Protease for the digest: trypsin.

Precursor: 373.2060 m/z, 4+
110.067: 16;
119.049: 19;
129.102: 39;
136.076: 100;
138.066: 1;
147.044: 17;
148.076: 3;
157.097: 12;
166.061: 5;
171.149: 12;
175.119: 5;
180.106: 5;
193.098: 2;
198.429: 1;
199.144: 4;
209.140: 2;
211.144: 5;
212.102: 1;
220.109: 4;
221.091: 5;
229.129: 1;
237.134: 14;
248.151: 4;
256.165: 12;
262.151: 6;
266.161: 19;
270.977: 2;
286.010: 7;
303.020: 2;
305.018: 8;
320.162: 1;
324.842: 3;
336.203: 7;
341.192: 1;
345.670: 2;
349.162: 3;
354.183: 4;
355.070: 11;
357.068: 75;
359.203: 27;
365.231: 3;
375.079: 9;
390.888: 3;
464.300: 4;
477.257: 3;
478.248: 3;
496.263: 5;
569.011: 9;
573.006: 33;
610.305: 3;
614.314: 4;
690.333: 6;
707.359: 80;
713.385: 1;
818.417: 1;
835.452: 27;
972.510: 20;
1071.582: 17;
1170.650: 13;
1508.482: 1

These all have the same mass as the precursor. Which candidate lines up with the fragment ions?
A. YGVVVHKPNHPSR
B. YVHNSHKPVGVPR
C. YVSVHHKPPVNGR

Best fit: A

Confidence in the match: 99%
Annotation:
175.119  y1+
262.151  y2+
359.203  y3+
180.106  y3++
496.263  y4+
610.305  y5+
707.359  y6+
354.183  y6++
835.452  y7+
972.510  y8+
324.842  y8+++
1071.582  y9+
1170.650  y10+
390.888  y10+++
221.091  b2+
320.162  b3+
341.192  y3-H2O+
478.248  y4-H2O+
690.333  y6-NH3+
345.670  y6-NH3++
193.098  a2+
129.102  GV-CO internal
157.097  GV internal
171.149  VV-CO internal
199.144  VV internal
209.140  VH-CO internal
212.102  PN internal
237.134  VH internal
256.165  GVV internal
266.161  HK internal
336.203  VVH internal
349.162  PNH internal
365.231  VHK internal
464.300  VVHK internal
477.257  HKPN internal
136.076  imm(Y)